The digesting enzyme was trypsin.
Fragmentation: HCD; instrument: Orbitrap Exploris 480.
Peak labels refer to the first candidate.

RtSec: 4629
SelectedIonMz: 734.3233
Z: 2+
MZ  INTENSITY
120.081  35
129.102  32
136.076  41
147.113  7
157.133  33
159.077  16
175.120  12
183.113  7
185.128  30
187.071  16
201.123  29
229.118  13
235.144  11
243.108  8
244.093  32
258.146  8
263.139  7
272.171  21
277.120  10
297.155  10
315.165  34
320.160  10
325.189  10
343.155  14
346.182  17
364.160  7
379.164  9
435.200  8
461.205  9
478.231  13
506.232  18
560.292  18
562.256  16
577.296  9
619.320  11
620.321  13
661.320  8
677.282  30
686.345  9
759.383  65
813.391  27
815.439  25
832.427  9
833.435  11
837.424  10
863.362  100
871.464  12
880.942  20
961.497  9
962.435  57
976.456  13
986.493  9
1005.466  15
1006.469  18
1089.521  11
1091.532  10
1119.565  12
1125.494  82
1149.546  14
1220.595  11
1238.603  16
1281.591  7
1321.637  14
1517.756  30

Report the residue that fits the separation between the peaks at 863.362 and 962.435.
They sit 99.073 apart, and that matches valine (V) (residue mass 99.068).

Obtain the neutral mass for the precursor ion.
The m/z less the proton mass (1.00728), all multiplied by 2, is 1466.632 Da.

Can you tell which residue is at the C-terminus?
Arginine, symbol R.

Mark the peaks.
| m/z | ion |
|---|---|
| 175.120 | y1 |
| 346.182 | y3 |
| 461.205 | y4 |
| 562.256 | y5 |
| 677.282 | y6 |
| 863.362 | y7 |
| 962.435 | y8 |
| 1125.494 | y9 |
| 1281.591 | y11 |
| 187.071 | b2 |
| 244.093 | b3 |
| 343.155 | b4 |
| 506.232 | b5 |
| 159.077 | a2 |
| 315.165 | a4 |
| 478.231 | a5 |
| 320.160 | GVY internal |
| 136.076 | immonium Y |

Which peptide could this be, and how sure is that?
GEGVYVWDTDGNR - fairly confident
Looks chimeric with: ALTGVSGVPVTAYDGKGEVEPR (3+, m/z 734.72): b2 185.128, y2 272.171, y6 686.345, y8 871.464, y9 986.493, y10 1149.546, y11 1220.595, y12 1321.637, y14 1517.756